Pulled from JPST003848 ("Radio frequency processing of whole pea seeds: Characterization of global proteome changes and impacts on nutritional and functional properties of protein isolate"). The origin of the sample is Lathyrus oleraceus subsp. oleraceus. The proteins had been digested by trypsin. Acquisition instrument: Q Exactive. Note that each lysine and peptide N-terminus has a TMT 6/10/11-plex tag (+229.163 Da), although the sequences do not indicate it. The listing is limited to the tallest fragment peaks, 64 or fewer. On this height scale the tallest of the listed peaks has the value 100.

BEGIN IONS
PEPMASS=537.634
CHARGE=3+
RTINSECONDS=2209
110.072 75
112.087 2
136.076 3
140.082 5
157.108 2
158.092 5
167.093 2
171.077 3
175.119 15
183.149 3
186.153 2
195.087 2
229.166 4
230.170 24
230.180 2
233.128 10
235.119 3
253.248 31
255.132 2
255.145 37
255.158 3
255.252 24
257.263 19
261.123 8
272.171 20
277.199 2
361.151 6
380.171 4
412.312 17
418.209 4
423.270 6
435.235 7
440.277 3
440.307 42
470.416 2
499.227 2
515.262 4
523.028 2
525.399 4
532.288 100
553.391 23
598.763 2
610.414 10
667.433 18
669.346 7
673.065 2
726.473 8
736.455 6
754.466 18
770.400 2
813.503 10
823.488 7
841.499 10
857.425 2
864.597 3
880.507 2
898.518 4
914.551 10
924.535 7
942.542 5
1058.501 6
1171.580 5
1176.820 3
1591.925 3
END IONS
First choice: PILGGSSTHPYPR (confidence 99%)
Modifications: only the fixed ones
Elemental formula: C70[13C]4H116N19[15N]O20
Monoisotopic mass: 1609.8779 Da
Intensity explained: 79%
Bonds covered: 11 of 12
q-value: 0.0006
Observed mass: 1609.880 Da
Residues the ladder does not order: P1-I2
Fragment assignments:
175.12,y1 +R
272.17,y2 +P
435.24,y3 +Y
532.29,y4 +P
669.35,y5 +H
770.40,y6 +T
857.43,y7 +S
1058.50,y10 +GGS
1171.58,y11 +L
440.31,b2 +PI
553.39,b3 +L
610.41,b4 +G
667.43,b5 +G
754.47,b6 +S
841.50,b7 +S
942.54,b8 +T
157.11,y1-H2O
158.09,y1-NH3
255.15,y2-NH3
418.21,y3-NH3
515.26,y4-NH3
736.46,b6-H2O
823.49,b7-H2O
924.54,b8-H2O
412.31,a2
525.40,a3
726.47,a6
813.50,a7
914.55,a8
233.13,internal PY-CO
235.12,internal HP
261.12,internal PY
499.23,internal THPY
110.07,imm H
112.09,imm R-NH3
136.08,imm Y
230.17,tag ion